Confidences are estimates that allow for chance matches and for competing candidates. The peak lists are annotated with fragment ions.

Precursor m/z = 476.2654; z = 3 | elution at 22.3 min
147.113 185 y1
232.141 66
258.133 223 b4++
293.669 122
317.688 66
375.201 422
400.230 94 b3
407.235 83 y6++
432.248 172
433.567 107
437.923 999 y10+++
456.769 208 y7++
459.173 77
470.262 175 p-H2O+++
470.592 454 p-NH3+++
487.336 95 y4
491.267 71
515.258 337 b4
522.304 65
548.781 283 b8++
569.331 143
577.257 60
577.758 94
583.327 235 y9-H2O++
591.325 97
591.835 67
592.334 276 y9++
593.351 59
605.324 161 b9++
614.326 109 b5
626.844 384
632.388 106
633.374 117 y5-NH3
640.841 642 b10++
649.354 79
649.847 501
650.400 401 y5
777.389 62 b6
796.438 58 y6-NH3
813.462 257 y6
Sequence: DKRDVYYRLAK - 0.99
Chemical formula: C64H103N19O18; Mass error: +1.1 ppm; Explained intensity: 66%

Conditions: The study's record names Homo sapiens and Mus musculus. Conditions of this sample: genotype: JMJD5 catalytically dead mutant. The digesting enzyme was trypsin. Acquisition: HCD on Orbitrap Fusion Lumos.